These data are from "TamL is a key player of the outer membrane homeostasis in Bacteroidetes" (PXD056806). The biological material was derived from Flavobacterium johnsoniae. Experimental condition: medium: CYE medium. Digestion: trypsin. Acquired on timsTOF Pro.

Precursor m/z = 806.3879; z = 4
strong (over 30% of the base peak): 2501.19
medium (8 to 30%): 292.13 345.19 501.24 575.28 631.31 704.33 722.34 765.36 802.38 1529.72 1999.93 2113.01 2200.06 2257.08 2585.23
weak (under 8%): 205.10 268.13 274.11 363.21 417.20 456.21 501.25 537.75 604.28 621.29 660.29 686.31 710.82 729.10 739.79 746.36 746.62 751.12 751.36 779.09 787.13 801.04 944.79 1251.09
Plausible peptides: {"GFSVETTPFGSIENQVIMMKEEHAAEGQR": "90%"}
Chemical formula: C138H216N38O47S2
Share of listed intensity explained: 68%
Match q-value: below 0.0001
Residues the ladder does not order: G1-F2, E5-T6, P8-F9, E13-V16, I17-H23, A24-R29
Peak labels: 2501.19 [y(22)+], 1999.93 [y(17)+], 1529.72 [y(13)+], 2257.08 [y(20)+], 704.33 [b(7)-H2O+], 722.34 [b(7)+], 631.31 [y(6)+], 292.13 [b(3)+], 765.36 [y(13)++], 2585.23 [y(23)-NH3+], 2113.01 [y(18)+], 2200.06 [y(19)+], 1251.09 [y(22)++], 417.20 [SVET internal], 205.10 [b(2)+], 944.79 [y(25)+++], 621.29 [b(6)+], 751.36 [y(7)-NH3+]